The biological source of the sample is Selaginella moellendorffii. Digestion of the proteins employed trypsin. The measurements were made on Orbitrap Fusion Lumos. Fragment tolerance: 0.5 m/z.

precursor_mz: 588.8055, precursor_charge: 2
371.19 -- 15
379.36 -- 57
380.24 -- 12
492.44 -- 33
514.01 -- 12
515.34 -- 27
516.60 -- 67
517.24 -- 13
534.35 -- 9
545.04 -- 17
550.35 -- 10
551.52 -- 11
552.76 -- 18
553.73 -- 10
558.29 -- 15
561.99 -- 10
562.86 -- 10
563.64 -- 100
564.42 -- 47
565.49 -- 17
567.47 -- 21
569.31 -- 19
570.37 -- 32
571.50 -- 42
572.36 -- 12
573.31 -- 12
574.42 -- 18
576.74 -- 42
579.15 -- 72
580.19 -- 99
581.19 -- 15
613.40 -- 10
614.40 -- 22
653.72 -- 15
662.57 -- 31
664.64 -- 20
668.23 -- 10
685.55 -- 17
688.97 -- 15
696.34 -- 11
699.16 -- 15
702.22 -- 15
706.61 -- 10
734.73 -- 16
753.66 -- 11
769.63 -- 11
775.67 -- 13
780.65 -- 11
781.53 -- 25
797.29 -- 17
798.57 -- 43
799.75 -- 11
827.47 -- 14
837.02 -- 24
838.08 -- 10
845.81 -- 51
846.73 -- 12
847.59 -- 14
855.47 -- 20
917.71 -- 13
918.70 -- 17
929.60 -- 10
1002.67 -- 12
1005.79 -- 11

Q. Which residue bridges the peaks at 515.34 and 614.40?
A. Delta = 99.06; match: valine (V) (residue mass 99.07).

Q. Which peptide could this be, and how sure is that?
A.
#1 GNDDLVALGFR, probability 0.99

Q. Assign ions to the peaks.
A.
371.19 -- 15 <unassigned>
379.36 -- 57 <y3>
380.24 -- 12 <y3 M+1>
492.44 -- 33 <y4>
514.01 -- 12 <unassigned>
515.34 -- 27 <b5>
516.60 -- 67 <unassigned>
517.24 -- 13 <unassigned>
534.35 -- 9 <unassigned>
545.04 -- 17 <unassigned>
550.35 -- 10 <unassigned>
551.52 -- 11 <unassigned>
552.76 -- 18 <unassigned>
553.73 -- 10 <unassigned>
558.29 -- 15 <unassigned>
561.99 -- 10 <unassigned>
562.86 -- 10 <unassigned>
563.64 -- 100 <y5>
564.42 -- 47 <unassigned>
565.49 -- 17 <unassigned>
567.47 -- 21 <unassigned>
569.31 -- 19 <unassigned>
570.37 -- 32 <unassigned>
571.50 -- 42 <unassigned>
572.36 -- 12 <unassigned>
573.31 -- 12 <unassigned>
574.42 -- 18 <unassigned>
576.74 -- 42 <unassigned>
579.15 -- 72 <unassigned>
580.19 -- 99 <prec-H2O++>
581.19 -- 15 <unassigned>
613.40 -- 10 <unassigned>
614.40 -- 22 <b6>
653.72 -- 15 <unassigned>
662.57 -- 31 <y6>
664.64 -- 20 <unassigned>
668.23 -- 10 <unassigned>
685.55 -- 17 <b7>
688.97 -- 15 <unassigned>
696.34 -- 11 <unassigned>
699.16 -- 15 <unassigned>
702.22 -- 15 <unassigned>
706.61 -- 10 <unassigned>
734.73 -- 16 <unassigned>
753.66 -- 11 <unassigned>
769.63 -- 11 <unassigned>
775.67 -- 13 <y7>
780.65 -- 11 <unassigned>
781.53 -- 25 <b8-NH3>
797.29 -- 17 <unassigned>
798.57 -- 43 <b8>
799.75 -- 11 <b8 M+1>
827.47 -- 14 <unassigned>
837.02 -- 24 <unassigned>
838.08 -- 10 <unassigned>
845.81 -- 51 <unassigned>
846.73 -- 12 <unassigned>
847.59 -- 14 <unassigned>
855.47 -- 20 <b9>
917.71 -- 13 <unassigned>
918.70 -- 17 <unassigned>
929.60 -- 10 <unassigned>
1002.67 -- 12 <b10>
1005.79 -- 11 <y9>

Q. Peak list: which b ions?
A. b5, b6, b7, b8, b9 and b10.

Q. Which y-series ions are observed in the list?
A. y3, y4, y5, y6, y7 and y9.

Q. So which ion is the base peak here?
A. That peak, m/z 563.64, is y5: the last 5 residues (ALGFR), charge 1+.